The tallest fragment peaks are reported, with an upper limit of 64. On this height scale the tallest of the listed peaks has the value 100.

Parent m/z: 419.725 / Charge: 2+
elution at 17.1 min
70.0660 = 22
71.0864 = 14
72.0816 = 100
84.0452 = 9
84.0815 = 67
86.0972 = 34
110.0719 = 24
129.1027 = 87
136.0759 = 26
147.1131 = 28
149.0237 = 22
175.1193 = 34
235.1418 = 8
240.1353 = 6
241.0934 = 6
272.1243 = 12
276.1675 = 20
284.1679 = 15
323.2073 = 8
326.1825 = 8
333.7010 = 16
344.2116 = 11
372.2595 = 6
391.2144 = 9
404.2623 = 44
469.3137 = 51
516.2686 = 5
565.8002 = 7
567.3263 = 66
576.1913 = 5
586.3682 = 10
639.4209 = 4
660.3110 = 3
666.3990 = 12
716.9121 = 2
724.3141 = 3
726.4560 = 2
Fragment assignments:
y1 +R	175.1193
y2 +T	276.1675
y3 +K	404.2623
y4 +Y	567.3263
y4++	284.1679
y5 +V	666.3990
y5++	333.7010
y6++ +D	391.2144
b3 +GDV	272.1243
imm. V	72.0816
imm. K-NH3	84.0815
imm. Y	136.0759
Top candidate: GDVYKTR, firm
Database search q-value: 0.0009 | Organism: Mus musculus | Observed mass: 837.435 Da | Order not fixed by the main ion series: none

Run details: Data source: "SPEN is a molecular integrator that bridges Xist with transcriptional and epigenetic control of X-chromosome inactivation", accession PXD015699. This one is from Mus musculus. Recorded for this sample: material: nuclear extract; extract: GFP-trap immunoprecipitate. Protease used: trypsin. Instrument: Q Exactive HF-X; fragmentation: HCD.